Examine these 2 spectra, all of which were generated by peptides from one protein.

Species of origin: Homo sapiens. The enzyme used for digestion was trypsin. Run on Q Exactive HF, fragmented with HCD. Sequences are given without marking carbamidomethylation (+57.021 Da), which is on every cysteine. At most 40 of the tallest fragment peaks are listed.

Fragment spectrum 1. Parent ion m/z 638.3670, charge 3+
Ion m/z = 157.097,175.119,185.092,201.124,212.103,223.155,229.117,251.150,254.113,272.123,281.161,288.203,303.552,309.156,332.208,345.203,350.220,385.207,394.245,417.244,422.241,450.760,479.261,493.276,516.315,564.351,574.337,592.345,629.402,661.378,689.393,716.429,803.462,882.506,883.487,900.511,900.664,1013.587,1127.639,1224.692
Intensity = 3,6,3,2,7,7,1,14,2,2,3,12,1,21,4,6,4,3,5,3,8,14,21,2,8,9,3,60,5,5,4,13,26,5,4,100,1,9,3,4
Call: HLVEIPPNLPSSLVELR (prob. 99%)
Fragment ions: 157.10 PS-CO internal; 175.12 y1; 185.09 PS internal; 201.12 SL internal; 212.10 PN internal; 223.16 a2; 229.12 VE internal; 251.15 b2; 254.11 PSS-H2O internal; 272.12 PSS internal; 288.20 y2; 309.16 PPN internal; 332.21 b3-H2O; 345.20 b6++; 350.22 b3; 385.21 LPSS internal; 417.24 y3; 422.24 IPPN internal; 450.76 y8++; 479.26 b4; 516.32 y4; 564.35 a5; 574.34 b5-H2O; 592.35 b5; 629.40 y5; 661.38 y12++; 689.39 b6; 716.43 y6; 803.46 y7; 882.51 y8-H2O; 883.49 y8-NH3; 1013.59 b9; 1127.64 y10; 1224.69 y11

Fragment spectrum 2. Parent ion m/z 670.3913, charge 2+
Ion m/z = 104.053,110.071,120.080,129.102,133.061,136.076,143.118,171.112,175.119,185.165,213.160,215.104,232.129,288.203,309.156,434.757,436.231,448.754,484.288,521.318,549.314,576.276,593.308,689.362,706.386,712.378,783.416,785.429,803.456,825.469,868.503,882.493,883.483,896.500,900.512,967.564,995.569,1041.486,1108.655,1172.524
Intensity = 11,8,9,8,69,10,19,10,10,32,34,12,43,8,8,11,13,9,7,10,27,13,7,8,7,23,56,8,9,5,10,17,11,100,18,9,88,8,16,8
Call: GLQHLYALVLVN (prob. 99%)
Fragment ions: 110.07 H immonium; 133.06 y1; 136.08 Y immonium; 143.12 a2; 171.11 b2; 185.17 LV-CO internal; 213.16 LV internal; 215.10 y2-NH3; 232.13 y2; 436.23 b4; 448.75 b8++; 521.32 a5; 549.31 b5; 712.38 b6; 783.42 b7; 868.50 a8; 896.50 b8; 995.57 b9; 1108.66 b10

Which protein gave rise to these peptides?
Biglycan (BGN, P21810).

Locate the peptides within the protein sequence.
GLQHLYALVLVN (112-123), HLVEIPPNLPSSLVELR (149-165).

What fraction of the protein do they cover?
The peptides include 29 of the 368 residues of the protein (8%).